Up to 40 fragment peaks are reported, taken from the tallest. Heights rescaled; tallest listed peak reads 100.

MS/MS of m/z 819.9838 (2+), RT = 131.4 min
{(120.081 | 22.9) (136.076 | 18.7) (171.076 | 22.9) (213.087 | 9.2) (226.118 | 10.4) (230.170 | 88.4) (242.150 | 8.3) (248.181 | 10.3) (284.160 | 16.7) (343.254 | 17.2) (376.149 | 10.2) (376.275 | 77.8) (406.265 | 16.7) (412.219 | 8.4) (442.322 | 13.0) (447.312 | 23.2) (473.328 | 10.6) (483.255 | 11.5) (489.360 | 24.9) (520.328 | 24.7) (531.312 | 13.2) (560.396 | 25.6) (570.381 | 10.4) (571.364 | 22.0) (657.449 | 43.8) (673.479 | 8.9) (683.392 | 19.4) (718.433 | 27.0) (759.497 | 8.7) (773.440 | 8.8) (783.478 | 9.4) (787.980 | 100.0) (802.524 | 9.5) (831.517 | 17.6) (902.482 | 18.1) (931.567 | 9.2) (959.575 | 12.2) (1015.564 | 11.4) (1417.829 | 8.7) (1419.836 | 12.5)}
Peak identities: 120.081: immonium F; 230.170: intact tag; 376.275: y1; 447.312: y2; 531.312: b3-CH4SO; 560.396: y3; 673.479: y4; 773.440: b5-CH4SO; 787.980: precursor-CH4SO(2+); 802.524: y5; 902.482: b6-CH4SO; 931.567: y6; 1015.564: b7-CH4SO
Putative peptide: [TMT6plex]-M[Oxidation]FALEELLAK[TMT6plex] (near certain)
Modified residues: a TMT 6/10/11-plex tag on the N-terminus, oxidation on M1 and a TMT 6/10/11-plex tag on K10
Calculated monoisotopic mass: 1637.9468 Da
Precursor error: +3.8 ppm
Matched intensity: 49%
Bond coverage: 6 of 9
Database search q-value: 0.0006
From protein: GH07821p (mRpS22, Q9VAY9)
Position in protein: 182-191
Species: Drosophila melanogaster

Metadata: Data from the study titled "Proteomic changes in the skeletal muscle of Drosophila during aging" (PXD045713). Organism of origin: Drosophila melanogaster. Sample details: run type: fraction series; strain: w1118; material: thorax (skeletal muscle), male; mixed conditions: age 1 week and 8 weeks; fraction: 12. Proteolysis: trypsin. MS/MS on Orbitrap Fusion, fragmentation by HCD.